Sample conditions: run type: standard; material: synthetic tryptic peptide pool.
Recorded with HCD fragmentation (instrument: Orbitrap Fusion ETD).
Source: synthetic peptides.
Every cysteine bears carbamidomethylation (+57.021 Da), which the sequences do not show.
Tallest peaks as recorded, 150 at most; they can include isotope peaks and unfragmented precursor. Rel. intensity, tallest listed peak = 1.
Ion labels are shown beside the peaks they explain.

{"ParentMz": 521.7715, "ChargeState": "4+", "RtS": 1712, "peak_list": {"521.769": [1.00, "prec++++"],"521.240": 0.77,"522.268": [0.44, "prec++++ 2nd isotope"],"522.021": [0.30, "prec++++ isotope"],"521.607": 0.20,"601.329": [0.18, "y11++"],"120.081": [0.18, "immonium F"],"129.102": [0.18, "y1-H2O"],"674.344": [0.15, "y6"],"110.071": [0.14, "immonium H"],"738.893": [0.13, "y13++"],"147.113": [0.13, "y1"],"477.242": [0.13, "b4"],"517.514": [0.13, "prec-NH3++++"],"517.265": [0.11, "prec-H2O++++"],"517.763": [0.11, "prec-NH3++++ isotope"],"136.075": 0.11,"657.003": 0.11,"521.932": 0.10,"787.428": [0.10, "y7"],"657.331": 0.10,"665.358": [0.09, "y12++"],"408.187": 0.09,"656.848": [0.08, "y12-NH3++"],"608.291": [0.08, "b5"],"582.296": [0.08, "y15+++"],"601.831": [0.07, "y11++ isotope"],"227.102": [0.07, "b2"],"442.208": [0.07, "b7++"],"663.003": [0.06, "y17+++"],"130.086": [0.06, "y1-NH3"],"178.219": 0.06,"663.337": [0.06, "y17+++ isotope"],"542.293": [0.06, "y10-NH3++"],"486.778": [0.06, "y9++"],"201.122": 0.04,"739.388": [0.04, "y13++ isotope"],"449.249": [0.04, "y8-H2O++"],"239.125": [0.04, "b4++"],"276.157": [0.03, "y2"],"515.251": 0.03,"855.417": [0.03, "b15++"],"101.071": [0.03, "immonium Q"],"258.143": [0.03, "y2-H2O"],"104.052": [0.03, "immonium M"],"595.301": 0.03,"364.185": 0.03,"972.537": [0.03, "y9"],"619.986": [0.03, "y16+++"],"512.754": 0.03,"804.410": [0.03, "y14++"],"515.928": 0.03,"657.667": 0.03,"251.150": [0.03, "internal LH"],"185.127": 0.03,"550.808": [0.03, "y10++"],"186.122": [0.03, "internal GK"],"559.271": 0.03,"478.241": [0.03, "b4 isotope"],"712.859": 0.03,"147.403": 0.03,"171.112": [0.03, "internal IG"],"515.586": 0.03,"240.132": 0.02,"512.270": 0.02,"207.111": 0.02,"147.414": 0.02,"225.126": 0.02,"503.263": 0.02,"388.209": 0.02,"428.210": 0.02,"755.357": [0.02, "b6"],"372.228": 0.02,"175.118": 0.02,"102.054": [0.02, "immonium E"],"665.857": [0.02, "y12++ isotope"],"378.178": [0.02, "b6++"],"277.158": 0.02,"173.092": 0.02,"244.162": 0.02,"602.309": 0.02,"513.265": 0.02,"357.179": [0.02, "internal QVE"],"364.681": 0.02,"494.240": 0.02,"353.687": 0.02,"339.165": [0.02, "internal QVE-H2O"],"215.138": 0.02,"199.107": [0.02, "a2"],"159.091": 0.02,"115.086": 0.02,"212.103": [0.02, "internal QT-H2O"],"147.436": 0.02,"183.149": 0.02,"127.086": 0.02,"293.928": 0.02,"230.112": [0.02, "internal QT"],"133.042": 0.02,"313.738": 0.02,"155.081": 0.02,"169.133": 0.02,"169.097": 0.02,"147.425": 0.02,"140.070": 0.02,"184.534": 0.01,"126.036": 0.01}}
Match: PELHMFQTQGKIGNQVEK
Probability correct: 99%
Mods: none | Formula: C91H146N26O28S | Mass error: +2.3 ppm | Cleavages seen: 14 of 17 | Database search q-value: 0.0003 | Neutral mass: 2083.057 Da | Specificity: one end was not made by the enzyme | Order not shown by the fragments: G10-K11, G13-Q15